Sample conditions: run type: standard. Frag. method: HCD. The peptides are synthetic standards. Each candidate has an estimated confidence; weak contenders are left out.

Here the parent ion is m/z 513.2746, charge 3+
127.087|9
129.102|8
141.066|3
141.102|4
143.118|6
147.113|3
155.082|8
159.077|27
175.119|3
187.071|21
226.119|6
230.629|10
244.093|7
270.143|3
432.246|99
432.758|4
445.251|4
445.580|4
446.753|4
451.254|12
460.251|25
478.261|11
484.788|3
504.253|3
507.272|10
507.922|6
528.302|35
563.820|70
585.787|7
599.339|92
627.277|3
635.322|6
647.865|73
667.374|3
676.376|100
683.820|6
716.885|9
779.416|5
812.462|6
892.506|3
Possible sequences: {"DAGPAASRPAALPTSR": "99%"}
Modifications: none; Molecular formula: C64H108N22O22; Mass error: +0.7 ppm; Intensity explained: 86%; Order not shown by the fragments: D1-A2, P9-L12, P13-S15
Assignments:
m/z 127.087: internal GP-CO
m/z 155.082: internal GP
m/z 159.077: a2+
m/z 175.119: y1+
m/z 187.071: b2+
m/z 226.119: internal AGP
m/z 230.629: y4++
m/z 244.093: b3+
m/z 432.246: y13+++
m/z 451.254: y14+++
m/z 460.251: y4+
m/z 484.788: y9++
m/z 507.272: parent-H2O+++
m/z 528.302: y10++
m/z 563.820: y11++
m/z 599.339: y12++
m/z 647.865: y13++
m/z 667.374: y14-H2O++
m/z 676.376: y14++
m/z 812.462: y8+